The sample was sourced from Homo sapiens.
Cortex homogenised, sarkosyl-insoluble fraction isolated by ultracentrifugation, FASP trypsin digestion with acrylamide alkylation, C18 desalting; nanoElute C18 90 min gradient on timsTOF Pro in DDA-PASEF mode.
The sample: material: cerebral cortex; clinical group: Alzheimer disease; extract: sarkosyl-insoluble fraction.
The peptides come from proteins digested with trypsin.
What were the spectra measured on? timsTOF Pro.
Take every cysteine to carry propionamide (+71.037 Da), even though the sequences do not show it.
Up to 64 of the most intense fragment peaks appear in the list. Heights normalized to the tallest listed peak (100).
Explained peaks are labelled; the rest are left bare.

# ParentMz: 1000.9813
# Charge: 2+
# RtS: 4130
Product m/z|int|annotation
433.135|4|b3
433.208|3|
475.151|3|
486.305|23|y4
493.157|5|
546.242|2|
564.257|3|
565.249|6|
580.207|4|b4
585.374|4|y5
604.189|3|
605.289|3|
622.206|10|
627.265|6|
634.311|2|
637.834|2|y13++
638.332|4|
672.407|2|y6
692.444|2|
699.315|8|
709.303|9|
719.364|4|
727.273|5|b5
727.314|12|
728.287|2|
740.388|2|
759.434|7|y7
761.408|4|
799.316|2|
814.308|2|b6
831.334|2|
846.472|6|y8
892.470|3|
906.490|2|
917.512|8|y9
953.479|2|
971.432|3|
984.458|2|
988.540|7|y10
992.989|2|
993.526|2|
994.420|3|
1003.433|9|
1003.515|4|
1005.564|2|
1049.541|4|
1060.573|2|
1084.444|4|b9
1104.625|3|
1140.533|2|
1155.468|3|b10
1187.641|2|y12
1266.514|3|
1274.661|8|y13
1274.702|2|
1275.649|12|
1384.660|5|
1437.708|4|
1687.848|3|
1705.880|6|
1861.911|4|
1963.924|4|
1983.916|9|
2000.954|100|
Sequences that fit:
- CEEFFSQAAASSSVPTLR (confidence 0.99)
Mods: only the fixed ones
Molecular formula: C86H133N23O30S
Calculated monoisotopic mass: 1999.9309 Da
Precursor mass error: +8.5 ppm
Bond coverage: 11 of 17
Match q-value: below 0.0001
Source protein: Dystonin (DST, Q03001)
Protein positions: 1130-1147
Neutral mass: 1999.948 Da
Order not shown by the fragments: C1-E3, Q7-A8, P15-R18
Probably mixed in: TPSFMYPQGTASSQMVLR, 2+, precursor 1000.99. Ions: b4 433.21, b6 727.31, y10 1049.54, y13 1437.71